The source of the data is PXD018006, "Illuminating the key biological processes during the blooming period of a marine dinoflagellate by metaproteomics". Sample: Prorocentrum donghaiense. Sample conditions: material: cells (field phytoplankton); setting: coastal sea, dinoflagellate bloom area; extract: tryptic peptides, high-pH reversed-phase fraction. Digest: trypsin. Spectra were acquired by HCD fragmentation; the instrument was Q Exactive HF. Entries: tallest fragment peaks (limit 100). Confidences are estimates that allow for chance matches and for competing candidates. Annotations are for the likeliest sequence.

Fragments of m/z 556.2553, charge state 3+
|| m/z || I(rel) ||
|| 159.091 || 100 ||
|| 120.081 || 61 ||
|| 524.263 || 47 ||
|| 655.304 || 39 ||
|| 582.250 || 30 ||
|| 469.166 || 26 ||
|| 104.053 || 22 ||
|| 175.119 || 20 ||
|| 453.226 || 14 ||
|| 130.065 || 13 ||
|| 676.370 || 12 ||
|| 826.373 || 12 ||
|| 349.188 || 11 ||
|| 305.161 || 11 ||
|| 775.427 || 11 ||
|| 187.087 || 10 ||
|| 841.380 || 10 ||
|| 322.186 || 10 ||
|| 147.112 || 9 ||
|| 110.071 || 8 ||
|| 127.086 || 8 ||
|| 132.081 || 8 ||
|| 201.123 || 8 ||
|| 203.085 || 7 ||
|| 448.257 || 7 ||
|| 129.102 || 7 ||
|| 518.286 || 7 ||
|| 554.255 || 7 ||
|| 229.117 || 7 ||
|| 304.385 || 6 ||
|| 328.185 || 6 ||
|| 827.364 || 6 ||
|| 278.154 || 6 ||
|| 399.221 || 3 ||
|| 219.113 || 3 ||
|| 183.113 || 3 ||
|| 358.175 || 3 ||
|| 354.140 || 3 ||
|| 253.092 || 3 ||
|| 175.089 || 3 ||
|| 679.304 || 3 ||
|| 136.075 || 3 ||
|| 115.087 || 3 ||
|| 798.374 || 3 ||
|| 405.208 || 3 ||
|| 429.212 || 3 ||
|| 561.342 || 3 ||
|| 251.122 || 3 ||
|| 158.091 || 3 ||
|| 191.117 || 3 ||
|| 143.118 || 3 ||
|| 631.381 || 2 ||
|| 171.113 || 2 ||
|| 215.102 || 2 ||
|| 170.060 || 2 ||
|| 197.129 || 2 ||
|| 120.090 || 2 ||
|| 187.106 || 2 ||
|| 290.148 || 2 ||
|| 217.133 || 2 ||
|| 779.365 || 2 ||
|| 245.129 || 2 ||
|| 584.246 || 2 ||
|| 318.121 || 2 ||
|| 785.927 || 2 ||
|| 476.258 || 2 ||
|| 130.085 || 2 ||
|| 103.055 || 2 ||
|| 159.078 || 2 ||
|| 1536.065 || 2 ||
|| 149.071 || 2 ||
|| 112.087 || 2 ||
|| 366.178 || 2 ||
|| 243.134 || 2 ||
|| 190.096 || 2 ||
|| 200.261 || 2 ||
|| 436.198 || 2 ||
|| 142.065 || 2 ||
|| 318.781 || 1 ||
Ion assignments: y_1 (175.119); y_2 (322.186); y_3 (453.226); y_4 (524.263); y_5 (655.304); y_6 (841.380); b_3 (354.140); b_4 (469.166); b_5 (582.250); b_6 (679.304); b_7 (826.373); y_1-NH3 (158.091); y_2-NH3 (305.161); y_3-NH3 (436.198); a_5 (554.255); a_7 (798.374); MA-CO internal (175.089); DL-CO internal (201.123); MA internal (203.085); PF-CO internal (217.133); DL internal (229.117); PF internal (245.129); HD internal (253.092); HDL internal (366.178); Imm-M (104.053); Imm-H (110.071); Imm-R-NH3 (112.087); Imm-F (120.081); Imm-W (159.091)
Interpretation: DTHDLPFWMAMFR [secure, 99%]
PTMs: none
Molecular formula: C77H107N19O19S2
Monoisotopic mass: 1665.7432 Da
Share of listed intensity explained: 69%
Measured neutral mass: 1665.744 Da
Order not fixed by the main ion series: D1-H3